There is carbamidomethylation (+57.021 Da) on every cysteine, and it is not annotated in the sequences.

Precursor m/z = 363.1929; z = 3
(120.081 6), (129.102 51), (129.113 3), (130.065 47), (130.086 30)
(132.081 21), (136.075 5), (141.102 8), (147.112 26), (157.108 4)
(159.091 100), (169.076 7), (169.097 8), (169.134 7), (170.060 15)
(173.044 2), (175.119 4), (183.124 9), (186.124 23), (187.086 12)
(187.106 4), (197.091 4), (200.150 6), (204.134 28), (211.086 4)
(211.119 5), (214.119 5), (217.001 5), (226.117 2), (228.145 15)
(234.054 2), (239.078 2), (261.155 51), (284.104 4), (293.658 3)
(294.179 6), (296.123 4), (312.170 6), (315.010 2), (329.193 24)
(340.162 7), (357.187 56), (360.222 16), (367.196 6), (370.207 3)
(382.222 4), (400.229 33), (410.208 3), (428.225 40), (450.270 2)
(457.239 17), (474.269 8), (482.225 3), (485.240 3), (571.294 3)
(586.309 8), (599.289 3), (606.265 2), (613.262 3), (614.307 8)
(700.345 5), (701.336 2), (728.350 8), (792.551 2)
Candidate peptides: {"RAEAWNVGGK": "99%"}
Mods: none | Formula: C47H74N16O14 | Error: -0.2 ppm | Matched intensity: 70% | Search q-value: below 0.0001
Marked peaks: {"immonium W": 159.091, "b3": 357.187, "y3": 261.155, "y1-H2O": 129.102, "b4": 428.225, "a4": 400.229, "y1-NH3": 130.086, "y2": 204.134, "y1": 147.112, "a3": 329.193, "y2-H2O": 186.124, "y5-NH3": 457.239, "y4": 360.222, "b2": 228.145, "b5": 614.307, "b6": 728.350, "a5": 586.309, "y5": 474.269, "b3-NH3": 340.162, "a2": 200.150, "internal NV": 214.119, "b2-NH3": 211.119, "y2-NH3": 187.106, "a1": 129.113}

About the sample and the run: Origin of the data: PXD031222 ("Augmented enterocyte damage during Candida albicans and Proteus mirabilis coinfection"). Species listed for the study: Candida albicans and Proteus mirabilis HI4320. Sample conditions: strain: HI4320; medium: KBM cell culture medium; treatment: none (unconditioned medium); time: 5 h. The proteins had been digested by trypsin. The instrument used was Q Exactive HF.